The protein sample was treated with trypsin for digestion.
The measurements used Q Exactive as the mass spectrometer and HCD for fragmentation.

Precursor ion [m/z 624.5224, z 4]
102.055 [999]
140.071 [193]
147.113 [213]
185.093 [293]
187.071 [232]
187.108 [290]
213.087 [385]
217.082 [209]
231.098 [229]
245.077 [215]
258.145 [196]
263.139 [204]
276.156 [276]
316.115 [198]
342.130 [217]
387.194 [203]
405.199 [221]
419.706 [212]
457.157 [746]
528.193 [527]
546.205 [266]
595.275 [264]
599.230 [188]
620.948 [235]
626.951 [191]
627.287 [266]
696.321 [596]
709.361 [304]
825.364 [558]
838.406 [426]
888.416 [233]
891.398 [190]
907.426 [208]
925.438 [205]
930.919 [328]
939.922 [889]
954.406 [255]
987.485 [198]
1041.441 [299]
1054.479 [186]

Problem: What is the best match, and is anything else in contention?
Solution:
1) ETEDAAPTRPQEESEETW[Trp->Kynurenin]EEK	90%

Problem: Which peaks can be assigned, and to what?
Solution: 102.055 (a1), 147.113 (y1), 187.071 (DA internal), 213.087 (b2-H2O), 217.082 (ES internal), 231.098 (b2), 245.077 (ED internal), 258.145 (y2-H2O), 276.156 (y2), 316.115 (EDA internal), 342.130 (b3-H2O), 405.199 (y3), 457.157 (b4-H2O), 528.193 (b5-H2O), 546.205 (b5), 595.275 (y4), 599.230 (b6-H2O), 626.951 (y15+++), 627.287 (y15+++ isotope), 696.321 (y5), 709.361 (PTRPQE internal), 825.364 (y6), 891.398 (y14++), 930.919 (y15-H2O++), 939.922 (y15++), 954.406 (y7), 1041.441 (y8)

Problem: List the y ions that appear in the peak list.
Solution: y1, y2, y3, y4, y5, y6, y7, y8, y14 and y15.

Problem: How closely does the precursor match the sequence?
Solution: The error is -0.6 ppm relative to the theoretical m/z of 624.5228.

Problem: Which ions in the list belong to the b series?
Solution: b2 and b5.

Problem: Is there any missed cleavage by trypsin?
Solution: It has none.